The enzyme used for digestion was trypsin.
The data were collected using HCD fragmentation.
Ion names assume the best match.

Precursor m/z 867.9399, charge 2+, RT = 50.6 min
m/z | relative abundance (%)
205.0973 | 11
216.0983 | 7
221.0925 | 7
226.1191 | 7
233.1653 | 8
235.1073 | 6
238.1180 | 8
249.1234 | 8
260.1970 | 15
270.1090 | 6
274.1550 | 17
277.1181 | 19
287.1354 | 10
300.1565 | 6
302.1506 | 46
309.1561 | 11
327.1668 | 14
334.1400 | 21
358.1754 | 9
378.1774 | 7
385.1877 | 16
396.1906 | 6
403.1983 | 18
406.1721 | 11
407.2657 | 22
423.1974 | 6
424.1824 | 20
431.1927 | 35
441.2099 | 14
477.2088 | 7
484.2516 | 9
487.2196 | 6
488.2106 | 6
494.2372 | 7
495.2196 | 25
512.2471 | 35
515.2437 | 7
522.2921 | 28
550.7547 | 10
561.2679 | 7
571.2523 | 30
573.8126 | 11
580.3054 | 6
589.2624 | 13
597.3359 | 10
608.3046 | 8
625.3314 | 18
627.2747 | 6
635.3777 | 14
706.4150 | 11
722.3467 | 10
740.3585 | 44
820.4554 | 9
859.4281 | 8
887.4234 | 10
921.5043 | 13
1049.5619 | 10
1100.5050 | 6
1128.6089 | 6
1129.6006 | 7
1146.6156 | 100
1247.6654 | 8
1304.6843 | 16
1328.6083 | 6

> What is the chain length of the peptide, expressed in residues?
Number of residues: 17.

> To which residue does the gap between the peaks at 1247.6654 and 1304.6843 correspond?
The difference is 57.0189, which corresponds to glycine (G), residue mass 57.0215.

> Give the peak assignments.
internal GF 205.0973, internal TN 216.0983, internal PGA 226.1191, internal FE-28 249.1234, y(2) 260.1970, a(3) 274.1550, internal FE 277.1181, internal ATN 287.1354, internal AID 300.1565, b(3) 302.1506, internal TPGA 327.1668, internal GFE 334.1400, internal ATNA 358.1754, a(4) 403.1983, y(3) 407.2657, b(4) 431.1927, internal PGATN 441.2099, b(5) 488.2106, internal PGATNA 512.2471, y(4) 522.2921, a(6) 561.2679, b(6)-18 571.2523, y(11)^2 573.8126, b(6) 589.2624, y(5) 635.3777, y(6) 706.4150, y(7) 820.4554, precursor-17^2 859.4281, y(8) 921.5043, y(10) 1049.5619, b(12) 1100.5050, y(11)-18 1128.6089, y(11) 1146.6156, y(12) 1247.6654, y(13) 1304.6843, b(14) 1328.6083

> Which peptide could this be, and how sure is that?
PGFEGTPGATNAIDFLK [secure, 99%]

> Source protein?
Iron-sulfur cluster-binding protein, gltD family (CT2247, Q8KAB6), residues 246 to 262; it is shared, with other genes numbering 1.

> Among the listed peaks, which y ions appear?
y2, y3, y4, y5, y6, y7, y8, y10, y11, y12 and y13.

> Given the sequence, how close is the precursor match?
The error is +1.6 ppm relative to the theoretical m/z of 867.9385.

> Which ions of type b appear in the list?
b3, b4, b5, b6, b12 and b14.